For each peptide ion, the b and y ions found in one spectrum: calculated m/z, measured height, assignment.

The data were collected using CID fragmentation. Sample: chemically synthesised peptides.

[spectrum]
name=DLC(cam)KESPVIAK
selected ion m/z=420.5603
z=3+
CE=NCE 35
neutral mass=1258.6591
| peak_mz | INTENSITY | assignment |
| ---: | ---: | ---: |
| 147.113 | 0.01 | y1+ |
| 166.121 | 0.01 | y3++ |
| 218.150 | 0.02 | y2+ |
| 229.118 | 0.22 | b2+ |
| 259.126 | 0.01 | b4++ |
| 264.181 | 0.46 | y5++ |
| 307.697 | 0.11 | y6++ |
| 323.647 | 0.08 | b5++ |
| 331.234 | 0.16 | y3+ |
| 367.163 | 0.29 | b6++ |
| 372.219 | 0.01 | y7++ |
| 389.149 | 0.04 | b3+ |
| 415.689 | 0.02 | b7++ |
| 430.302 | 0.09 | y4+ |
| 436.266 | 0.08 | y8++ |
| 465.223 | 0.05 | b8++ |
| 516.281 | 1.00 | y9++ |
| 521.766 | 0.03 | b9++ |
| 527.355 | 0.37 | y5+ |
| 557.284 | 0.03 | b10++ |
| 572.823 | 0.01 | y10++ |
| 614.387 | 0.05 | y6+ |
| 646.286 | 0.04 | b5+ |
| 733.319 | 0.14 | b6+ |
| 743.430 | 0.01 | y7+ |
| 929.440 | 0.01 | b8+ |

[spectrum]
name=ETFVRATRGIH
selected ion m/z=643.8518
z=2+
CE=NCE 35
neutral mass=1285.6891
| peak_mz | INTENSITY | assignment |
| ---: | ---: | ---: |
| 231.098 | 0.01 | b2+ |
| 269.161 | 0.01 | y2+ |
| 292.169 | 0.01 | y5++ |
| 317.171 | 0.01 | b5++ |
| 326.182 | 0.05 | y3+ |
| 378.166 | 0.02 | b3+ |
| 403.214 | 0.01 | b7++ |
| 405.738 | 0.03 | y7++ |
| 455.272 | 0.03 | y8++ |
| 477.234 | 0.01 | b4+ |
| 481.264 | 0.11 | b8++ |
| 482.283 | 0.05 | y4+ |
| 509.775 | 0.19 | b9++ |
| 566.317 | 0.69 | b10++ |
| 579.331 | 1.00 | y10++ |
| 583.331 | 0.05 | y5+ |
| 633.336 | 0.04 | b5+ |
| 654.368 | 0.12 | y6+ |
| 704.373 | 0.01 | b6+ |
| 805.420 | 0.02 | b7+ |
| 810.469 | 0.01 | y7+ |
| 909.538 | 0.01 | y8+ |
| 961.521 | 0.05 | b8+ |
| 1018.543 | 0.01 | b9+ |
| 1131.627 | 0.03 | b10+ |

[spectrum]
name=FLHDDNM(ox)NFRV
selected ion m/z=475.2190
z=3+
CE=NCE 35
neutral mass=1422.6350
| peak_mz | INTENSITY | assignment |
| ---: | ---: | ---: |
| 137.597 | 0.01 | y2++ |
| 211.132 | 0.01 | y3++ |
| 257.126 | 0.01 | b4++ |
| 261.160 | 0.04 | b2+ |
| 268.153 | 0.07 | y4++ |
| 274.187 | 0.22 | y2+ |
| 341.671 | 0.24 | y5++ |
| 371.661 | 0.07 | b6++ |
| 398.219 | 0.12 | b3+ |
| 398.692 | 0.12 | y6++ |
| 421.256 | 0.58 | y3+ |
| 445.179 | 0.49 | b7++ |
| 456.206 | 0.08 | y7++ |
| 502.201 | 0.12 | b8++ |
| 513.246 | 0.04 | b4+ |
| 535.299 | 1.00 | y4+ |
| 575.735 | 0.05 | b9++ |
| 582.249 | 0.14 | y9++ |
| 628.273 | 0.12 | b5+ |
| 638.791 | 0.03 | y10++ |
| 653.785 | 0.18 | b10++ |
| 682.334 | 0.05 | y5+ |
| 742.315 | 0.15 | b6+ |
| 796.377 | 0.01 | y6+ |
| 889.351 | 0.03 | b7+ |
| 911.404 | 0.01 | y7+ |
| 1003.394 | 0.01 | b8+ |
| 1026.431 | 0.01 | y8+ |
| 1150.462 | 0.01 | b9+ |

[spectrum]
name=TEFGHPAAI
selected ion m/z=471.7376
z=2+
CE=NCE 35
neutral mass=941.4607
| peak_mz | INTENSITY | assignment |
| ---: | ---: | ---: |
| 203.139 | 0.25 | y2+ |
| 231.098 | 0.47 | b2+ |
| 274.176 | 0.01 | y3+ |
| 283.158 | 0.01 | y6++ |
| 335.153 | 0.01 | b6++ |
| 356.692 | 0.02 | y7++ |
| 371.229 | 0.12 | y4+ |
| 378.166 | 0.05 | b3+ |
| 406.190 | 0.16 | b8++ |
| 421.214 | 0.01 | y8++ |
| 435.187 | 0.01 | b4+ |
| 508.288 | 0.01 | y5+ |
| 565.309 | 0.12 | y6+ |
| 572.246 | 0.10 | b5+ |
| 669.299 | 0.01 | b6+ |
| 712.378 | 1.00 | y7+ |
| 740.336 | 0.08 | b7+ |
| 811.373 | 0.19 | b8+ |
| 841.420 | 0.01 | y8+ |

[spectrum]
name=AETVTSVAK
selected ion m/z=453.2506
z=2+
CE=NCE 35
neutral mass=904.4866
| peak_mz | INTENSITY | assignment |
| ---: | ---: | ---: |
| 147.113 | 0.01 | y1+ |
| 201.087 | 0.35 | b2+ |
| 218.150 | 0.02 | y2+ |
| 253.153 | 0.01 | y5++ |
| 302.687 | 0.11 | y6++ |
| 317.218 | 0.01 | y3+ |
| 353.211 | 0.06 | y7++ |
| 401.203 | 0.04 | b4+ |
| 404.250 | 0.07 | y4+ |
| 417.732 | 0.01 | y8++ |
| 502.251 | 0.03 | b5+ |
| 505.298 | 0.26 | y5+ |
| 589.283 | 0.01 | b6+ |
| 604.366 | 0.18 | y6+ |
| 688.351 | 0.03 | b7+ |
| 705.414 | 1.00 | y7+ |
| 759.388 | 0.02 | b8+ |
| 834.457 | 0.01 | y8+ |

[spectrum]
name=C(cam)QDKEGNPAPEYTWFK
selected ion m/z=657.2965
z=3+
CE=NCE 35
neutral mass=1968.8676
| peak_mz | INTENSITY | assignment |
| ---: | ---: | ---: |
| 289.096 | 0.01 | b2+ |
| 294.181 | 0.01 | y2+ |
| 331.134 | 0.01 | b5++ |
| 359.645 | 0.01 | b6++ |
| 404.123 | 0.02 | b3+ |
| 416.666 | 0.02 | b7++ |
| 437.211 | 0.01 | y6++ |
| 465.193 | 0.11 | b8++ |
| 480.261 | 0.01 | y3+ |
| 485.737 | 0.48 | y7++ |
| 500.711 | 1.00 | b9++ |
| 521.256 | 0.01 | y8++ |
| 532.218 | 0.01 | b4+ |
| 549.238 | 0.01 | b10++ |
| 569.782 | 0.17 | y9++ |
| 581.308 | 0.01 | y4+ |
| 613.759 | 0.02 | b11++ |
| 626.803 | 0.01 | y10++ |
| 661.261 | 0.01 | b5+ |
| 695.291 | 0.01 | b12++ |
| 718.282 | 0.01 | b6+ |
| 744.372 | 0.02 | y5+ |
| 745.814 | 0.01 | b13++ |
| 783.883 | 0.01 | y13++ |
| 832.325 | 0.07 | b7+ |
| 838.854 | 0.01 | b14++ |
| 841.396 | 0.04 | y14++ |
| 873.414 | 0.02 | y6+ |
| 905.426 | 0.01 | y15++ |
| 912.388 | 0.01 | b15++ |
| 929.378 | 0.01 | b8+ |
| 970.467 | 0.98 | y7+ |
| 1000.415 | 0.13 | b9+ |
| 1041.504 | 0.01 | y8+ |
| 1097.468 | 0.01 | b10+ |
| 1138.557 | 0.02 | y9+ |
| 1226.511 | 0.01 | b11+ |
| 1252.600 | 0.01 | y10+ |